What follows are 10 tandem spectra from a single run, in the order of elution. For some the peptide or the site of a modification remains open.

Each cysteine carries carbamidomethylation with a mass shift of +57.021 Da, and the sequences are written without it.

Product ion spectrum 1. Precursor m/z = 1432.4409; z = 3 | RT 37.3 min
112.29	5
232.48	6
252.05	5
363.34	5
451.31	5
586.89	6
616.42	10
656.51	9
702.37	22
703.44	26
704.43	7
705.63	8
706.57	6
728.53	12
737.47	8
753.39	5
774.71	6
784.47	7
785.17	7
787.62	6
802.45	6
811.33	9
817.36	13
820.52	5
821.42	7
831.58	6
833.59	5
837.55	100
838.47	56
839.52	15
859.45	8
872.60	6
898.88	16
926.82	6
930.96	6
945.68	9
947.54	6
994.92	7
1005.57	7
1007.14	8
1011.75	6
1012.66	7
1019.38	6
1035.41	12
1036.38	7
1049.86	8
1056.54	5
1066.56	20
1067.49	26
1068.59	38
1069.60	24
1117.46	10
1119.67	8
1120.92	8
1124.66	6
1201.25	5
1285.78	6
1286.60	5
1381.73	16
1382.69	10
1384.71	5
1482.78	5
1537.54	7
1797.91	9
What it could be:
1) KQRSAEEKPTGVVEWAVEVFNQHQTPVALYSILTLVAR via the M+1 peak | 60%
What each peak is: {"872.60": "y8", "1035.41": "y9", "1012.66": "y18^2+", "833.59": "y22^3+", "1797.91": "y32^2+", "656.51": "b12^2+", "898.88": "b16^2+", "811.33": "b7-18", "1036.38": "y9 M+1"}

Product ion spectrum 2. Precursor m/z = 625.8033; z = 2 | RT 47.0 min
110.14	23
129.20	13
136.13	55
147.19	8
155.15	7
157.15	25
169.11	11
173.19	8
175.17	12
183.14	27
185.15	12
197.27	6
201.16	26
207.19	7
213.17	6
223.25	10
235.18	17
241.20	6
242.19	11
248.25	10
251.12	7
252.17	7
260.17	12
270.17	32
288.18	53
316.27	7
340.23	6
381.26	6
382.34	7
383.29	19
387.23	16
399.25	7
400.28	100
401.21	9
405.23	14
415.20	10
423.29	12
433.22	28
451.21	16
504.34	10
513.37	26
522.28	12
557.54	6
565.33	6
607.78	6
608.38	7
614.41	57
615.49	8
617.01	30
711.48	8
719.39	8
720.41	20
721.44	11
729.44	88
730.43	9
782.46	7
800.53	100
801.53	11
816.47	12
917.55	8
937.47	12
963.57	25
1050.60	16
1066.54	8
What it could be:
1) (ac)-TGSYADTLPAGR | 85%
Mods: acetylation on the N-terminus
What each peak is: {"175.17": "y1", "400.28": "y4", "513.37": "y5", "614.41": "y6", "729.44": "y7", "800.53": "y8", "963.57": "y9", "1050.60": "y10", "201.16": "b2", "288.18": "b3", "451.21": "b4", "522.28": "b5", "157.15": "y1-18", "382.34": "y4-18", "383.29": "y4-17", "711.48": "y7-18", "782.46": "y8-18", "183.14": "b2-18", "270.17": "b3-18", "433.22": "b4-18", "504.34": "b5-18", "720.41": "b7-18", "173.19": "a2", "260.17": "a3", "423.29": "a4", "617.01": "prec-18^2+", "136.13": "imm(Y)", "401.21": "y4 M+1", "615.49": "y6 M+1", "721.44": "b7-18 M+1", "730.43": "y7 M+1", "801.53": "y8 M+1"}

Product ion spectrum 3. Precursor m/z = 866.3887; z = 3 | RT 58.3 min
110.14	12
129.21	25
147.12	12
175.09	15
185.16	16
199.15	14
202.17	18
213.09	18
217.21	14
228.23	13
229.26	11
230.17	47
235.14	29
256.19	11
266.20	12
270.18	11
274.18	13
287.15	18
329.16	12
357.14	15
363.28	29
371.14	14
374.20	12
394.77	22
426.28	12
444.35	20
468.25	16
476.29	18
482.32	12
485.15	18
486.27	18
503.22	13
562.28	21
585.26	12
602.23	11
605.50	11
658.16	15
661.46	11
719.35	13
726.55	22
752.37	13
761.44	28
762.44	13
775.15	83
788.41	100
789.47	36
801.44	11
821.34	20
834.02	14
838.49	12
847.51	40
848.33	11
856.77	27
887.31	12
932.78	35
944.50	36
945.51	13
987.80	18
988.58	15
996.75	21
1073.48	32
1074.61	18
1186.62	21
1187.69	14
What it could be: no reliable match

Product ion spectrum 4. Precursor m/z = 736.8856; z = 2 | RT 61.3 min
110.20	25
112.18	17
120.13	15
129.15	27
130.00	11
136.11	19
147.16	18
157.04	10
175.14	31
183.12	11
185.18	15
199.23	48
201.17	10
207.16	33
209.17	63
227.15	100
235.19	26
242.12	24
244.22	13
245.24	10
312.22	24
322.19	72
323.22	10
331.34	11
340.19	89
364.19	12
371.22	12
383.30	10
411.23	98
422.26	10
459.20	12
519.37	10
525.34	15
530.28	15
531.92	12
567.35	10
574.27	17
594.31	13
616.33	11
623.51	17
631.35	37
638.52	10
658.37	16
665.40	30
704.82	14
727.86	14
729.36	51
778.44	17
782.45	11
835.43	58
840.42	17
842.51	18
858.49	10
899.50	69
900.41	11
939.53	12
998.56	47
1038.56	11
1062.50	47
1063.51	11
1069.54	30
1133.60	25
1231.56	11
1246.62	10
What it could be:
1) (+26)-LSIAYGIAQAM(ox)HR | 90%
Mods: an acetaldehyde adduct on the N-terminus and oxidation on M11
What each peak is: {"175.14": "y1", "459.20": "y3", "530.28": "y4", "658.37": "y5", "729.36": "y6", "842.51": "y7", "899.50": "y8", "1062.50": "y9", "531.92": "y9^2+", "1133.60": "y10", "567.35": "y10^2+", "1246.62": "y11", "227.15": "b2", "340.19": "b3", "411.23": "b4", "574.27": "b5", "631.35": "b6", "157.04": "y1-18", "209.17": "b2-18", "322.19": "b3-18", "112.18": "a1", "199.23": "a2", "383.30": "a4", "312.22": "y2 or a3", "727.86": "prec-18^2+", "110.20": "imm(H)", "136.11": "imm(Y)", "900.41": "y8 M+1", "1063.51": "y9 M+1"}

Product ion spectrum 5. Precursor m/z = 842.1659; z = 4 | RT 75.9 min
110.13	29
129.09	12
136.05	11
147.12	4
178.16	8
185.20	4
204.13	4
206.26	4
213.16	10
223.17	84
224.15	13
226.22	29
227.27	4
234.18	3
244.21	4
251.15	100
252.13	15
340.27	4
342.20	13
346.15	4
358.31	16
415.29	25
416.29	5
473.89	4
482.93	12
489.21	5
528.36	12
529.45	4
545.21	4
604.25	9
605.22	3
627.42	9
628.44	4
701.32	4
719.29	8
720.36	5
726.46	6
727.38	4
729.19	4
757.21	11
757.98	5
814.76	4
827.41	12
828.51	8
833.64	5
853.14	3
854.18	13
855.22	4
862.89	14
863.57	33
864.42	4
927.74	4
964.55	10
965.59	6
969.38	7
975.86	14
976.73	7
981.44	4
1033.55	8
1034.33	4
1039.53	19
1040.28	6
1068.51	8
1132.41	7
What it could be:
1) HLPDEFDDYVANPKPN(deam)GYQSIHTVVLGPGGK | 85%
2) HLPDEFDDYVANPKPNGYQ(deam)SIHTVVLGPGGK | 10%
The doubt is over which residue is modified.
Mods: deamidation on N16
What each peak is under the best match: {"147.12": "y1", "204.13": "y2", "358.31": "y4", "415.29": "y5", "528.36": "y6", "627.42": "y7", "726.46": "y8", "827.41": "y9", "964.55": "y10", "482.93": "y10^2+", "862.89": "y17^2+", "975.86": "y19^2+", "1039.53": "y29^3+", "251.15": "b2", "969.38": "b8", "1132.41": "b9", "129.09": "y1-18", "244.21": "y3-17", "340.27": "y4-18", "223.17": "a2", "757.21": "y15^2+ or b13^2+", "854.18": "y17-18^2+ or b7", "110.13": "imm(H)", "136.05": "imm(Y)", "416.29": "y5 M+1", "529.45": "y6 M+1", "628.44": "y7 M+1", "727.38": "y8 M+1", "828.51": "y9 M+1", "965.59": "y10 M+1"}

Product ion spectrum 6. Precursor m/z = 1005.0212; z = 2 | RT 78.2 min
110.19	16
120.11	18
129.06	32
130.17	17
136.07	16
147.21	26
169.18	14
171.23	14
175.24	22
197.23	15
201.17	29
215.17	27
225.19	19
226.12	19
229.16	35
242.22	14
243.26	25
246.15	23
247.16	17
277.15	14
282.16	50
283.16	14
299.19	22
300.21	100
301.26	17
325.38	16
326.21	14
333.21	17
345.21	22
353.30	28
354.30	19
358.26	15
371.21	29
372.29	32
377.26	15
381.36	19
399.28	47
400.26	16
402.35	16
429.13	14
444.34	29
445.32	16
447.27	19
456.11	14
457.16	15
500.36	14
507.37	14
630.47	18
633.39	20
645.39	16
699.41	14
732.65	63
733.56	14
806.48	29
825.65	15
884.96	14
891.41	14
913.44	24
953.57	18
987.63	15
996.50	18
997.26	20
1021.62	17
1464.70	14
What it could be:
1) EVAVFPAGVADKYW(diox)PTVK | 80%
What each peak is: {"147.21": "y1", "246.15": "y2", "444.34": "y4", "953.57": "y7", "732.65": "y13^2+", "229.16": "b2", "300.21": "b3", "399.28": "b4", "129.06": "y1-18", "645.39": "y5-17", "282.16": "b3-18", "201.17": "a2", "371.21": "a4", "120.11": "imm(F)", "136.07": "imm(Y)", "400.26": "b4 M+1"}

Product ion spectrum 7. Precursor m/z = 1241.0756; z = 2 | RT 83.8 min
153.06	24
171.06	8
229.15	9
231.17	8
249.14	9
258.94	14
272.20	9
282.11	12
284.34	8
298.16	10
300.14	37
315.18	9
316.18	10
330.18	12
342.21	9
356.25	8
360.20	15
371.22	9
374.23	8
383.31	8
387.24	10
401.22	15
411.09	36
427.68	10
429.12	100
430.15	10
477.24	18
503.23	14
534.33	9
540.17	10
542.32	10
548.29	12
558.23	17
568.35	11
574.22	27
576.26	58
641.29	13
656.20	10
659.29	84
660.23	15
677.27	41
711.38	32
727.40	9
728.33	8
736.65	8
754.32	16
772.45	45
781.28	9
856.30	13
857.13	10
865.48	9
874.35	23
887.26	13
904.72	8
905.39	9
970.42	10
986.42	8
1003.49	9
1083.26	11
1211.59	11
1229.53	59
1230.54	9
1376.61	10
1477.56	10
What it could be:
1) (ac)-AGEEFTIDVTFPEEYHAENLK | 90%
Mods: acetylation on the N-terminus
What each peak is: {"374.23": "y3", "503.23": "y4", "574.22": "y5", "711.38": "y6", "874.35": "y7", "1003.49": "y8", "1229.53": "y10", "1376.61": "y11", "1477.56": "y12", "171.06": "b2", "300.14": "b3", "429.12": "b4", "576.26": "b5", "677.27": "b6", "905.39": "b8", "356.25": "y3-18", "856.30": "y7-18", "153.06": "b2-18", "282.11": "b3-18", "411.09": "b4-18", "558.23": "b5-18", "659.29": "b6-18", "772.45": "b7-18", "887.26": "b8-18", "272.20": "a3", "401.22": "a4", "548.29": "a5", "430.15": "b4 M+1", "660.23": "b6-18 M+1", "1230.54": "y10 M+1"}

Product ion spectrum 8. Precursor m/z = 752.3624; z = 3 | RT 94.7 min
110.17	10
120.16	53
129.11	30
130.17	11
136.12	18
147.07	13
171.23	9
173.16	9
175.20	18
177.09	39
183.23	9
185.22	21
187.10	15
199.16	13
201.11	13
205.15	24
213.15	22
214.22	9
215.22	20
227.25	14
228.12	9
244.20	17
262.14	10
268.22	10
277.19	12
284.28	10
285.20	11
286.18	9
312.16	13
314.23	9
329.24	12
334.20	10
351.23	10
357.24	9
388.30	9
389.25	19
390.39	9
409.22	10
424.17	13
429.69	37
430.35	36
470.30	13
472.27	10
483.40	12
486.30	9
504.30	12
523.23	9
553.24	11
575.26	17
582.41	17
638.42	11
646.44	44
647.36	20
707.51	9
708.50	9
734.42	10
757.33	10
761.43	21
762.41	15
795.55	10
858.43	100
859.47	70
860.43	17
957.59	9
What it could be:
1) GFEFEM(ox)VNVDLVPDAADTLR via the M+1 peak | 99%
Mods: oxidation on M6
What each peak is: {"175.20": "y1", "389.25": "y3", "504.30": "y4", "575.26": "y5", "646.44": "y6", "761.43": "y7", "858.43": "y8", "429.69": "y8^2+", "957.59": "y9", "205.15": "b2", "334.20": "b3", "757.33": "b6", "486.30": "y4-18", "187.10": "b2-18", "177.09": "a2", "120.16": "imm(F)", "647.36": "y6 M+1", "859.47": "y8 M+1"}

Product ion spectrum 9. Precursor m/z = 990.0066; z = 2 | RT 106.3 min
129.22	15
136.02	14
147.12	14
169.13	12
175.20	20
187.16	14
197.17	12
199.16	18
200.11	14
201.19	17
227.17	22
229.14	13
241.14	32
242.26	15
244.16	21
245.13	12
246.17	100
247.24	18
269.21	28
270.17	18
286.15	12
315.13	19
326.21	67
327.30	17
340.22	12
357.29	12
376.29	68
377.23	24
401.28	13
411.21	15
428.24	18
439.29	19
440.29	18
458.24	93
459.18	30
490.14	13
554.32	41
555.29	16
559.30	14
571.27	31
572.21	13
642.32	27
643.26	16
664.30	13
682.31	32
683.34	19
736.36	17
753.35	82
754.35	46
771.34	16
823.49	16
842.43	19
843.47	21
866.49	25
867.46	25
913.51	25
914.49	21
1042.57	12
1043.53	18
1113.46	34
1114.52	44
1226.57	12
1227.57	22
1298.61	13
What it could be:
1) (+26)-ELGLDQAIAEAAEAIPDAR | 90%
Mods: an acetaldehyde adduct on the N-terminus
What each peak is: {"175.20": "y1", "246.17": "y2", "458.24": "y4", "571.27": "y5", "642.32": "y6", "771.34": "y7", "842.43": "y8", "913.51": "y9", "1042.57": "y10", "1113.46": "y11", "1226.57": "y12", "269.21": "b2", "326.21": "b3", "439.29": "b4", "554.32": "b5", "682.31": "b6", "753.35": "b7", "866.49": "b8", "229.14": "y2-17", "664.30": "b6-18", "736.36": "b7-17", "241.14": "a2", "411.21": "a4", "459.18": "y4 M+1", "555.29": "b5 M+1", "572.21": "y5 M+1", "754.35": "b7 M+1"}

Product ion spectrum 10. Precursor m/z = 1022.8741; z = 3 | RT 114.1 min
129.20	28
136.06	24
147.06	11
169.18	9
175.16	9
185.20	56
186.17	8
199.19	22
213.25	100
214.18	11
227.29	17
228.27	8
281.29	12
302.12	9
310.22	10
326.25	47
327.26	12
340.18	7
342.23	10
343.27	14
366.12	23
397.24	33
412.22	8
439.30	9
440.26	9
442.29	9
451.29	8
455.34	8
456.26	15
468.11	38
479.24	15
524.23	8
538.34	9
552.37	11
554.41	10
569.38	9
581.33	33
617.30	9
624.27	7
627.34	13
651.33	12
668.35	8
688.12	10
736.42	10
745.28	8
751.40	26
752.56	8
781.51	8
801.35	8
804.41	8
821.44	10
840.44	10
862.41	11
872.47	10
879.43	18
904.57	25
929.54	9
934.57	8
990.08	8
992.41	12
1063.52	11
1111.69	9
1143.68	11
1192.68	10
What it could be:
1) VLLLDNLSDYIKPGM(ox)SVEAIQGIIASM(diox)K | 85%
Mods: oxidation on M15 and dioxidation on M27
What each peak is: {"147.06": "y1", "310.22": "y2", "397.24": "y3", "199.19": "y3^2+", "468.11": "y4", "581.33": "y5", "751.40": "y7", "879.43": "y8", "440.26": "y8^2+", "992.41": "y9", "1063.52": "y10", "1192.68": "y11", "840.44": "y16^2+", "904.57": "y17^2+", "1143.68": "y21^2+", "990.08": "y27^3+", "213.25": "b2", "326.25": "b3", "439.30": "b4", "554.41": "b5", "668.35": "b6", "781.51": "b7", "862.41": "y8-17", "651.33": "b6-17", "185.20": "a2", "136.06": "imm(Y)", "752.56": "y7 M+1"}

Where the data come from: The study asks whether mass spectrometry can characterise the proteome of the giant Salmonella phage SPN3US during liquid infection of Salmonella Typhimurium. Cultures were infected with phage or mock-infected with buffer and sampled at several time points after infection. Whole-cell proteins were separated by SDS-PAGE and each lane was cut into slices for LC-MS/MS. Proteins were subjected to digestion with trypsin. Instrument = Orbitrap Fusion Lumos. Fragment masses are of low resolution, good to about 0.5 m/z.